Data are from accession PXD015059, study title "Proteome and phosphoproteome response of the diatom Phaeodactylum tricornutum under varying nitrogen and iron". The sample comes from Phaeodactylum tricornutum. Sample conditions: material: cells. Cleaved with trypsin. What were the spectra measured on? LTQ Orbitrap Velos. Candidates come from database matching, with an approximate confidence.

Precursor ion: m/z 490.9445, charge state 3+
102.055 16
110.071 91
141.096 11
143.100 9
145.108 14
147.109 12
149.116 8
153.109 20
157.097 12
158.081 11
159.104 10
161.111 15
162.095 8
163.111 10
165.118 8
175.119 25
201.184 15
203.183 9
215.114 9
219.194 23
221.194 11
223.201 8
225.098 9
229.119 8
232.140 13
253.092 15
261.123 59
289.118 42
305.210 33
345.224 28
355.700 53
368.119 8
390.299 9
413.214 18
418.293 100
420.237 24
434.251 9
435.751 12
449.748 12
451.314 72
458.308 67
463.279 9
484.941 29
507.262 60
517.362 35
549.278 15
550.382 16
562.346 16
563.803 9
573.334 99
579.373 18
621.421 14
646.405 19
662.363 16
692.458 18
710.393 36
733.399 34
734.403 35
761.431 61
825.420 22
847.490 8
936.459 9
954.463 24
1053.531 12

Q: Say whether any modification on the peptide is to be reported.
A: Yes. Present: an iTRAQ 8-plex tag on the N-terminus and deamidation on Q3.

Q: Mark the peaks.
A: 110.07: imm H; 175.12: y1+; 215.11: y2-NH3+; 225.10: internal DH-CO; 229.12: internal VQ(deam); 232.14: y2+; 253.09: internal DH; 305.21: intact tag; 345.22: y3+; 355.70: y6++; 368.12: internal DHD; 390.30: a1+; 413.21: y7++; 418.29: b1+; 449.75: b5++; 458.31: y4+; 484.94: p-H2O+++; 507.26: b6++; 517.36: b2+; 563.80: b7++; 573.33: y5+; 646.41: b3+; 710.39: y6+; 761.43: b4+; 825.42: y7+; 936.46: y8-H2O+; 954.46: y8+; 1053.53: y9+

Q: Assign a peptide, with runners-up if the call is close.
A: (itraq8)-IVQ(deam)DHDLLGR (99%)

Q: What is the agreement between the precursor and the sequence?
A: The theoretical value, m/z 490.9454, yields a relative error of -1.9 ppm.